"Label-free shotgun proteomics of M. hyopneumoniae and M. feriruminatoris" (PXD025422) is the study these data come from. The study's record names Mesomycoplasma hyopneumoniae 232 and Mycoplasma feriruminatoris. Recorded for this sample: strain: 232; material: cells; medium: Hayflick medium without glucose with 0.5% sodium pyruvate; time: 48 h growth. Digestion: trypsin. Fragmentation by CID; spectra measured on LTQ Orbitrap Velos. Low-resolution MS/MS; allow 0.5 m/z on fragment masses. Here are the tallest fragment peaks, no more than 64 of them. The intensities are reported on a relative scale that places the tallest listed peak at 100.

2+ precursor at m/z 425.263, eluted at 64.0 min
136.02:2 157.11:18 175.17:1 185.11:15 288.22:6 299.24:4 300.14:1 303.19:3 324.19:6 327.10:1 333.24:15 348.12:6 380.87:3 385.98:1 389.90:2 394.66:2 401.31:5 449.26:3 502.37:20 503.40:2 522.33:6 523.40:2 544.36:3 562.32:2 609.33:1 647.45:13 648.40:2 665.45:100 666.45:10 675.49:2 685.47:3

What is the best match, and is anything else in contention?
  AIYTILR (confidence 99%)

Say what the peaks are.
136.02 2 Imm-Y
157.11 18 a2 or y1-H2O
175.17 1 y1
185.11 15 b2
288.22 6 y2
299.24 4 n/a
300.14 1 n/a
303.19 3 n/a
324.19 6 y5-H2O++
327.10 1 n/a
333.24 15 y5++
348.12 6 b3
380.87 3 n/a
385.98 1 n/a
389.90 2 n/a
394.66 2 n/a
401.31 5 y3
449.26 3 b4
502.37 20 y4
503.40 2 y4 iso1
522.33 6 n/a
523.40 2 n/a
544.36 3 b5-H2O
562.32 2 b5
609.33 1 n/a
647.45 13 y5-H2O or a6
648.40 2 n/a
665.45 100 y5
666.45 10 y5 iso1
675.49 2 b6
685.47 3 n/a